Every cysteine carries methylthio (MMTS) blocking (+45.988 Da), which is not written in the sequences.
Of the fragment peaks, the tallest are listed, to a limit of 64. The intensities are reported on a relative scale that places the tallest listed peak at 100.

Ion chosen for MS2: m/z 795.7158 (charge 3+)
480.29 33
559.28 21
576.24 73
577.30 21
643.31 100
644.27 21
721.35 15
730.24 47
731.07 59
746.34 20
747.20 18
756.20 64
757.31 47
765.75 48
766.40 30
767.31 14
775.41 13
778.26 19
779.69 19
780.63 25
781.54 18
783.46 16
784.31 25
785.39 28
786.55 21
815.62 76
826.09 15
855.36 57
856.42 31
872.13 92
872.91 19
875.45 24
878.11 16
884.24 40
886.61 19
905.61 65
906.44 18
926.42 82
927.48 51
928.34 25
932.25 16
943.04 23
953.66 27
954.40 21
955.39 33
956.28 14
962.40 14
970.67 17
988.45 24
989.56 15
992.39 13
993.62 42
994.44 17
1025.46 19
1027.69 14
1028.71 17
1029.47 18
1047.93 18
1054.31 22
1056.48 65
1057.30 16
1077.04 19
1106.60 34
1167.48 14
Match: QGQYVPMAIEDQVAVIYCGVR [almost certain, 99%]
Mods: only the fixed ones; Calculated monoisotopic mass: 2384.1327 Da; Precursor error: -3.0 ppm; Intensity explained: 54%; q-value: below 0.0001; Order taken from the database: Q1-Y4, P6-A8, E10-Q12, C18-G19, V20-R21
Fragment ions: 480.29 = y4 | 559.28 = b10++ or b5-NH3 | 576.24 = b5 | 643.31 = y5 | 644.27 = y5 13C | 730.24 = b13++ | 756.20 = y6 or y13++ | 765.75 = b14++ | 815.62 = b15++ | 855.36 = y7 | 856.42 = y7 13C | 872.13 = b16++ | 875.45 = b8 | 905.61 = y16++ | 926.42 = y8 | 927.48 = y8 13C | 953.66 = b17++ | 955.39 = y17++ | 988.45 = b9 | 989.56 = b9 13C | 1025.46 = y9 | 1056.48 = b19++

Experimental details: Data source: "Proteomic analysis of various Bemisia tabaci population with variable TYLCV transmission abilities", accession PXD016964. The sample was obtained from Bemisia tabaci. Sample details: material: whole adult insects; medium: cotton seedlings. The protein sample was treated with trypsin for digestion. MS/MS acquired on LTQ Orbitrap Velos. MS2 resolution: low (0.5 m/z tolerance).